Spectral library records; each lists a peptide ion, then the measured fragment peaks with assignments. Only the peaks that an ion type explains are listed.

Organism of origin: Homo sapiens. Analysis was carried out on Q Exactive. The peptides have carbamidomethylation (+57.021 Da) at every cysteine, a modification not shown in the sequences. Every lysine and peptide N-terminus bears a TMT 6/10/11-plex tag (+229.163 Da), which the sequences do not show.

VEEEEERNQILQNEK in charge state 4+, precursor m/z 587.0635
101.071(0.240) imm Q,
102.055(0.351) imm E,
112.087(0.099) imm R-NH3,
230.170(0.862) whole tag,
301.243(0.055) a1,
329.239(0.183) b1,
376.276(1.000) y1,
458.280(0.145) b2,
487.307(0.167) y2-H2O,
505.318(0.270) y2,
602.335(0.106) y3-NH3,
619.361(0.458) y3,
622.803(0.081) b8 2+,
686.831(0.354) b9 2+,
716.364(0.071) b4,
730.390(0.191) y4-NH3,
743.373(0.132) b10 2+,
747.418(0.097) y4,
845.407(0.092) b5
Match probability: 99%

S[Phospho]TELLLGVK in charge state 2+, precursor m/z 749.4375
102.055(0.039) imm E,
230.170(1.000) whole tag,
376.275(0.748) y1,
397.168(0.095) b1,
400.239(0.070) b2-H3PO4,
475.343(0.165) y2,
529.281(0.110) b3-H3PO4,
532.366(0.418) y3,
627.258(0.049) b3,
642.367(0.089) b4-H3PO4,
645.450(0.221) y4,
700.451(0.086) p-H3PO4 2+,
740.341(0.054) b4,
755.451(0.101) b5-H3PO4,
758.532(0.120) y5,
853.425(0.041) b5,
868.534(0.057) b6-H3PO4,
871.617(0.061) y6,
925.552(0.046) b7-H3PO4,
1101.704(0.041) y8
Match probability: 95%

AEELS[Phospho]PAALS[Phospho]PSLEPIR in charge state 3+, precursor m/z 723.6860
102.055(0.264) imm E,
158.093(0.100) y1-NH3,
175.119(0.682) y1,
230.171(0.733) whole tag,
240.134(0.115) int. PAA,
301.208(0.231) b1,
368.230(0.194) y3-NH3,
385.256(1.000) y3,
430.250(0.238) b2,
514.299(0.325) y4,
559.293(0.449) b3,
627.383(0.305) y5,
672.374(0.147) b4,
714.414(0.305) y6,
741.399(0.701) b5-H3PO4,
811.468(0.537) y7,
838.455(0.138) b6-H3PO4,
880.493(0.157) y8-H3PO4,
909.489(0.288) b7-H3PO4,
980.533(0.149) b8-H3PO4,
993.575(0.183) y9-H3PO4,
1064.610(0.186) y10-H3PO4
Match probability: 99%

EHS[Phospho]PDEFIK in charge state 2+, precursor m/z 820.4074
102.055(0.043) imm E,
110.072(0.190) imm H,
120.081(0.026) imm F,
213.087(0.030) int. PD,
230.170(1.000) whole tag,
331.218(0.152) a1,
359.213(0.329) b1,
376.276(0.440) y1,
468.277(0.064) a2,
489.360(0.099) y2,
496.271(0.122) b2,
565.293(0.474) b3-H3PO4,
592.317(0.035) y8-H3PO4 2+,
636.427(0.093) y3,
747.460(0.054) y4-H2O,
765.471(0.153) y4,
771.422(0.150) p-H3PO4 2+,
777.372(0.110) b5-H3PO4,
977.550(0.165) y6,
1183.628(0.066) y8-H3PO4
Match probability: 99%